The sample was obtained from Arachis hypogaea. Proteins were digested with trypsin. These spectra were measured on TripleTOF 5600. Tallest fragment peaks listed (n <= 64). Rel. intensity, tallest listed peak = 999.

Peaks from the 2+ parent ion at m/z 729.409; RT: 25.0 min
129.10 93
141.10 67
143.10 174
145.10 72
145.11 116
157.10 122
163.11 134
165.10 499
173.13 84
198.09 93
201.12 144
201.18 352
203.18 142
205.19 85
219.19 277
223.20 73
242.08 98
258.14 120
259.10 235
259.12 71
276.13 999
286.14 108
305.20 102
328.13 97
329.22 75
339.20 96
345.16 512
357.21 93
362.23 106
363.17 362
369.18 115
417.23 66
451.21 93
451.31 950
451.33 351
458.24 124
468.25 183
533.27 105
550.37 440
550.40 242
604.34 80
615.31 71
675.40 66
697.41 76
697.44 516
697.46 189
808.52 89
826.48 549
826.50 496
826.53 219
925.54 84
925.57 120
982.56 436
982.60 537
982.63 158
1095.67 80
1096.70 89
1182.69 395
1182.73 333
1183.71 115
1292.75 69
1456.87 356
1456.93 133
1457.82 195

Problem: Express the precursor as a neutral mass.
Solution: 1456.803 Da, obtained as 2 × (m/z − 1.00728).

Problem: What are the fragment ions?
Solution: 550.40: y2 +VK(itraq8) | 697.46: y3 +F | 826.50: y4 +E | 925.57: y5 +V | 982.60: y6 +G | 1095.67: y7 +L | 1182.69: y8 +S | 276.13: b2 +FQ | 363.17: b3 +S | 533.27: b5 +LG | 1292.75: y9-H2O | 345.16: b3-H2O | 458.24: b4-H2O | 615.31: b6-NH3 | 1457.82: parent | 286.14: int(GVE) | 357.21: int(SLGV)

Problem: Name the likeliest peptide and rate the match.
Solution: FQSLGVEFVK(itraq8)
Reliability: very high
Lower-ranked matches: nothing close

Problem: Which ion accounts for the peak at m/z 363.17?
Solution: Peak at m/z 363.17, assigned b3: the first 3 residues (FQS), charge 1+.

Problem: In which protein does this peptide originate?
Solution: Lactoylglutathione lyase (Ahy_A03g016950, A0A445E4T5), residues 196 to 205 (not unique: other genes encoding it, 1).

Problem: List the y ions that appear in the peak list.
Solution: y2, y3, y4, y5, y6, y7 and y8.